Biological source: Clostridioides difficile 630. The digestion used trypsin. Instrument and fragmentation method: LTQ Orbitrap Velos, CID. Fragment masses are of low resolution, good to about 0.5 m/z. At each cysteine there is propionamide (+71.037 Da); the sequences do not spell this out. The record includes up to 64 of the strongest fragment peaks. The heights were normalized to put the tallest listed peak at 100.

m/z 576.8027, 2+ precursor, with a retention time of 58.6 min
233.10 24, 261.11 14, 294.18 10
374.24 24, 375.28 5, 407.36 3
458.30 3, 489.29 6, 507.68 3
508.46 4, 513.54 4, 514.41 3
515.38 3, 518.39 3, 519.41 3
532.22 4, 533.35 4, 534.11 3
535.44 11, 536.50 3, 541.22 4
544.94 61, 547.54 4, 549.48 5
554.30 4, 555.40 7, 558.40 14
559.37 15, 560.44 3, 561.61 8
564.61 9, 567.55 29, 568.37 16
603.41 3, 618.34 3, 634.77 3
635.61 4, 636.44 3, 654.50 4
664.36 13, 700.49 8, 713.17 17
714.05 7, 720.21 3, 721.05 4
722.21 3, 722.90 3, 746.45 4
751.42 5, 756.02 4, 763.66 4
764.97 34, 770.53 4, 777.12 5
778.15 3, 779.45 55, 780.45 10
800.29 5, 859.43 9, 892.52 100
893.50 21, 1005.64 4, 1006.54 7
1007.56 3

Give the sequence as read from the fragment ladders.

The precursor at m/z 576.8027 with charge 2+ has a neutral mass of 1151.591 Da.

For the y series, read from the C-terminus and start from water plus a proton (19.018):
y2 294.18: +275.16 = maybe C(+71.04) + T, or F + K/Q, or K/Q + M(+15.99); order not shown
y3 407.36: +113.18 = L/I
y4 535.44: +128.08 = K/Q
y5 664.36: +128.92 = E
y6 779.45: +115.09 = D
y7 892.52: +113.07 = L/I
y8 1005.64: +113.12 = L/I
Remaining mass between the last y ion and MH+: 146.96 = possibly F, or M(+15.99)

From a start of one proton (1.007), the b ions read from the N-terminal end:
b2 261.11: +260.10 = maybe E + M, or F + L/I, or L/I + M(+15.99), or P + Y; order not shown
b3 374.24: +113.13 = L/I
b4 489.29: +115.05 = D
b5 618.34: +129.05 = E
b6 746.45: +128.11 = K/Q
b7 859.43: +112.98 = L/I
b8 1006.54: +147.11 = F
MH+ - H2O - last b ion: 128.05 = K/Q

The steps fix [146.96 Da]LLDE(K/Q)LF(K/Q), where a mass stands for residues that they leave open. Mass does not tell L from I, so L stands for either.

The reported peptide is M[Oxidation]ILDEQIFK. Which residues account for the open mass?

- M[Oxidation]: calculated 147.035, observed 146.96
The peptide's calculated mass is 1151.590 Da.

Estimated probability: 0.99
Peak annotations:
y7 892.52
y6 779.45
b3 374.24
a2 233.10
y7 13C 893.50
b2 261.11
y5 664.36
y4 535.44
y2 294.18
y6 13C 780.45
b7 859.43
b8 1006.54
b4 489.29
b3 13C 375.28
b6 746.45
y8 1005.64
y3 407.36
b5 618.34
y4-NH3 518.39
y4 13C 536.50
b8 13C 1007.56